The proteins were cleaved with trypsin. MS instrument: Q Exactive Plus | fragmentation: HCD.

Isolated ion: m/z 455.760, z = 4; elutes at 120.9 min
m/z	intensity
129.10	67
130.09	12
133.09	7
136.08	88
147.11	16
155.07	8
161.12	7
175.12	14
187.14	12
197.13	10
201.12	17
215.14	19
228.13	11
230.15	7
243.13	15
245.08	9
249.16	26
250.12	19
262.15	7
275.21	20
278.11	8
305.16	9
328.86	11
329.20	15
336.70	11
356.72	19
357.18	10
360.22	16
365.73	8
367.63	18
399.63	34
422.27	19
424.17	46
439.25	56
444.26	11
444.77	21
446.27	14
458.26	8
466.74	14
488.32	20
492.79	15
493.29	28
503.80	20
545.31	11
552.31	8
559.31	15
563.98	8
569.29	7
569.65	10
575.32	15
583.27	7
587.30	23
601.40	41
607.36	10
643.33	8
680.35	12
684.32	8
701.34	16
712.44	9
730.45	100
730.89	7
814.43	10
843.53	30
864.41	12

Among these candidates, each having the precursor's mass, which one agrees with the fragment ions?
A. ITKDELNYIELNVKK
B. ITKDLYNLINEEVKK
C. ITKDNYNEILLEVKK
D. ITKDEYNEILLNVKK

A
Totals of matched b and y ions: 14 for A, 5 for B, 5 for C and 9 for D.

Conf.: very strong
Annotated peaks: {"y1-H2O": 129.10, "y1-NH3": 130.09, "immonium Y": 136.08, "y1": 147.11, "a2": 187.14, "b2-H2O": 197.13, "b2": 215.14, "LN internal": 228.13, "TK internal": 230.15, "EL internal": 243.13, "DE internal": 245.08, "NY-CO internal": 250.12, "y2": 275.21, "NY internal": 278.11, "y6-H2O²⁺": 356.72, "ELN internal": 357.18, "y6²⁺": 365.73, "y7²⁺": 422.27, "b4": 458.26, "y4": 488.32, "y8²⁺": 503.80, "y9-NH3²⁺": 552.31, "a5": 559.31, "b5-H2O": 569.29, "y14³⁺": 569.65, "b5": 587.30, "y5": 601.40, "y6-H2O": 712.44, "y6": 730.45, "y12-NH3²⁺": 730.89, "b7": 814.43, "y7": 843.53}